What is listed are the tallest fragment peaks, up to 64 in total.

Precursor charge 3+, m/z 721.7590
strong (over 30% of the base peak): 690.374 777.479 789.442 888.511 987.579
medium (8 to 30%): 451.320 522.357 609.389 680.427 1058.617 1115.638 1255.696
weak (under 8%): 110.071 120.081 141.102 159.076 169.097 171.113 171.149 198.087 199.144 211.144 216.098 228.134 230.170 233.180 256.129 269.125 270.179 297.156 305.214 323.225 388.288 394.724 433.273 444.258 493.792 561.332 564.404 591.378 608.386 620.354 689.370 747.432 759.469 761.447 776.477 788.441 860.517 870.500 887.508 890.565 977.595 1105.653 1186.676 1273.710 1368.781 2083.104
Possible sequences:
1. (+304.21)-QQEVVVAGASLPASAK(+304.21) | 99%
Modified residues: a TMTpro tag on the N-terminus and a TMTpro tag on K16
Calculated mass: 2162.2556 Da
Mass error: -0.2 ppm
Matched intensity: 93%
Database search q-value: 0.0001
Species: Rattus norvegicus
Measured neutral mass: 2162.255 Da
Order taken from the database: none
Fragment annotation:
int. PA-CO	141.102
int. AS	159.076
int. PA	169.097
int. VA	171.113
int. VV-CO	171.149
int. GAS-H2O	198.087
int. VV	199.144
int. LP	211.144
int. GAS	216.098
int. VAG	228.134
int. PAS	256.129
int. VVA	270.179
tag ion	305.214
b1	433.273
y1	451.320
y2	522.357
b2	561.332
y3-H2O	591.378
y3	609.389
y4	680.427
b3	690.374
y5-H2O	759.469
a4	761.447
y5	777.479
b4	789.442
a5	860.517
b5-H2O	870.500
b5	888.511
y6	890.565
y7	977.595
b6	987.579
b7	1058.617
y9	1105.653
b8	1115.638
b9	1186.676
b10-H2O	1255.696
b10	1273.710
b11-H2O	1368.781

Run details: Origin (species): Rattus norvegicus. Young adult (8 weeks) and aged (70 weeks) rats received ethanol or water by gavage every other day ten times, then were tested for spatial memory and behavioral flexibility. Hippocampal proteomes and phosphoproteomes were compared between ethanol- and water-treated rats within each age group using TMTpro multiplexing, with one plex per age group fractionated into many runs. The sample: material: hippocampus; time: aged (70 weeks old at start); tmt mix: ethanol gavage and water gavage rats; fraction: 3. The proteins had been digested by trypsin. The measurements were made on Q Exactive HF.